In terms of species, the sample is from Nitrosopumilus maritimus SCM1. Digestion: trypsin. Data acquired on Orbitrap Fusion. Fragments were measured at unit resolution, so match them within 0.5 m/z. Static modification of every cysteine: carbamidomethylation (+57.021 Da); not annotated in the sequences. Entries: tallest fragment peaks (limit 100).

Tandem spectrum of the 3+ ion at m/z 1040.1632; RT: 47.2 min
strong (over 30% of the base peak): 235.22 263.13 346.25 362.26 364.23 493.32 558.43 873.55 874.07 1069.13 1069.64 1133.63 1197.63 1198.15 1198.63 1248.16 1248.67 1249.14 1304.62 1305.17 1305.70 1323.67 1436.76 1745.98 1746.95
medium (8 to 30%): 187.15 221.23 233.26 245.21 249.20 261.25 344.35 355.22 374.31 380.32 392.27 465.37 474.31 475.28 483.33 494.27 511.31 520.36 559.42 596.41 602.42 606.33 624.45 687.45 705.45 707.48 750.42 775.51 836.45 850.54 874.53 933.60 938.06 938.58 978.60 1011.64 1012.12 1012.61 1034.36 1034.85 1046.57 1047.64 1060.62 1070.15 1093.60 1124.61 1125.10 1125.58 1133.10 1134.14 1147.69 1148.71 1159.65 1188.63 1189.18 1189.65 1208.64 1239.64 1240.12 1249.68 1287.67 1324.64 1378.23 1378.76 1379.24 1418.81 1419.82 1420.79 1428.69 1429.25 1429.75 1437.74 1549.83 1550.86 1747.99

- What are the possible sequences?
  MMTFLTEQDFEPVLIDDDKYEPSGAVK
How sure: 99%

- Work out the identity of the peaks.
  374.31 y_4+
558.43 y_6+
687.45 y_7+
344.35 y_7++
850.54 y_8+
978.60 y_9+
1093.60 y_10+
1208.64 y_11+
1323.67 y_12+
1436.76 y_13+
1549.83 y_14+
775.51 y_14++
1745.98 y_16+
873.55 y_16++
938.06 y_17++
1011.64 y_18++
1069.13 y_19++
1133.10 y_20++
1197.63 y_21++
1248.16 y_22++
1304.62 y_23++
1378.23 y_24++
263.13 b_2+
364.23 b_3+
511.31 b_4+
624.45 b_5+
245.21 b_2-H2O+
346.25 b_3-H2O+
493.32 b_4-H2O+
606.33 b_5-H2O+
836.45 b_7-H2O+
235.22 a_2+
596.41 a_5+
1034.36 precursor-H2O+++
494.27 b_4-H2O+ M+1
559.42 y_6+ M+1
1324.64 y_12+ M+1
1437.74 y_13+ M+1
1550.86 y_14+ M+1
1746.95 y_16+ M+1

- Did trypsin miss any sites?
  No cut occurred after K19, so the count is 1.

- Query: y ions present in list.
  y4, y6, y7, y8, y9, y10, y11, y12, y13, y14, y16, y17, y18, y19, y20, y21, y22, y23 and y24.

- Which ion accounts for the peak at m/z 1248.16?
  The peak at m/z 1248.16 comes from y_22++, that is, the last 22 residues (TEQDFEPVLIDDDKYEPSGAVK), charge 2+.